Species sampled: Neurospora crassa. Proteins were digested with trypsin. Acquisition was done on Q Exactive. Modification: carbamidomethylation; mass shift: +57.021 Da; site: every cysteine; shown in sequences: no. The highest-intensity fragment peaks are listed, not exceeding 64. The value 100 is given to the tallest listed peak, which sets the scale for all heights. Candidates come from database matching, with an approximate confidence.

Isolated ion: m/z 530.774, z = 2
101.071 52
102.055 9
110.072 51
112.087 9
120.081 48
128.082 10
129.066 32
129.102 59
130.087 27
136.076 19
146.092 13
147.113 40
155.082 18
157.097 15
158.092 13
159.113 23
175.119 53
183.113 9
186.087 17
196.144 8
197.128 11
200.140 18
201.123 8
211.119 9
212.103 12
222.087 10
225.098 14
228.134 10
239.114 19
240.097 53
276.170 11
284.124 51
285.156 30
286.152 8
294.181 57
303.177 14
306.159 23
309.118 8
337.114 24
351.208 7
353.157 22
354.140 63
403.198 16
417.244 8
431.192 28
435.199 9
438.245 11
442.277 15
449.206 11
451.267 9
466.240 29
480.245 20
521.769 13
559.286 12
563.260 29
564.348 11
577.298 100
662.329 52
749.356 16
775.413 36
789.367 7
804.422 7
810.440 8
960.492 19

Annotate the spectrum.
a(1) (101.071); E immonium (102.055); F immonium (120.081); y(1)-H2O (129.102); y(1)-NH3 (130.087); y(1) (147.113); b(2)-H2O (239.114); b(2)-NH3 (240.097); y(2)-H2O (276.170); int. PGE (284.124); y(2) (294.181); b(3)-H2O (353.157); b(3)-NH3 (354.140); int. PGEF (431.192); b(4)-H2O (466.240); y(4) (480.245); parent-H2O++ (521.769); y(5)-H2O (559.286); y(5) (577.298); b(7)-H2O (749.356); y(7) (804.422)

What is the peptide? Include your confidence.
QQNLPGEFK
Chance of being right: 99%

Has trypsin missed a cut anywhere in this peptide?
None.

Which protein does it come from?
Eukaryotic translation initiation factor 5 (NCU00366, Q7RYU2), residues 236 to 244.